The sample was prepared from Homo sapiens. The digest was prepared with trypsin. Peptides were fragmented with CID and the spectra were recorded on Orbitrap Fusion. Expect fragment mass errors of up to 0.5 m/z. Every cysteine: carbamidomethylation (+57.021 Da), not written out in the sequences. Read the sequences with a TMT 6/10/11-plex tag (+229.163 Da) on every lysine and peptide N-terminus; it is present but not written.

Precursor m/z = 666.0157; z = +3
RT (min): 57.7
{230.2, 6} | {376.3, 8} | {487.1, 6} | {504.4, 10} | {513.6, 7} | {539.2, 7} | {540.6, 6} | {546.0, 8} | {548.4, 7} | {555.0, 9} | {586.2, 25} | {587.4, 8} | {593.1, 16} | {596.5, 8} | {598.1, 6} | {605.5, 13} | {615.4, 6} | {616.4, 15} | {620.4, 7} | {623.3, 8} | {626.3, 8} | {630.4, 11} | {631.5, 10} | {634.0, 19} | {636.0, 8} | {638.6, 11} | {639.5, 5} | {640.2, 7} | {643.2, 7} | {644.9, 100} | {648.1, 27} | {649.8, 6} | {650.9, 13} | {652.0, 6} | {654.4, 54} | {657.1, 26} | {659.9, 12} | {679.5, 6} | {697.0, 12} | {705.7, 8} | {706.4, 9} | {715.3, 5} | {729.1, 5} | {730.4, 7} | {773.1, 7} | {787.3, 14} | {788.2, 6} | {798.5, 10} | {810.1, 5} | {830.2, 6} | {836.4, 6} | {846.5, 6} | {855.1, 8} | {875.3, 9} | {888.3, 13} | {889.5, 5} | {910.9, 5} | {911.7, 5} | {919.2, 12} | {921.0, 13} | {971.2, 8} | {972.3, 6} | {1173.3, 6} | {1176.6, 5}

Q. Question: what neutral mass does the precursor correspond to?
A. The neutral mass is 1995.025 Da, from (m/z − 1.00728) × 3.

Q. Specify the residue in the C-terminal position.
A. Arginine [R].

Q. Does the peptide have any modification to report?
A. No, none to report.

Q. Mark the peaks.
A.
  555.0 b10(2+)
  586.2 b4
  587.4 b4 isotope
  596.5 b11-H2O(2+) or y10-H2O(2+)
  605.5 y10(2+) or b11(2+)
  634.0 y11(2+)
  640.2 y5-H2O
  643.2 b5
  659.9 prec-H2O(3+)
  705.7 y13(2+)
  730.4 b6
  787.3 y6 or b7
  798.5 b14(2+)
  855.1 b15(2+)
  888.3 y7

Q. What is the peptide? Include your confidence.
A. LGADGSGPSHTEQELLR (near certain, 99%)

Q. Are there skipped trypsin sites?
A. None.

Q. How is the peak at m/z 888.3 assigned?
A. The peak at m/z 888.3 is assigned to y7, which represents the last 7 residues (TEQELLR), charge 1+.

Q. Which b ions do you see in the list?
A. b4, b5, b6, b10, b14 and b15.

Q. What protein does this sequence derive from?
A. Meiosis regulator and mRNA stability factor 1 (MARF1, Q9Y4F3), residues 1599 to 1615.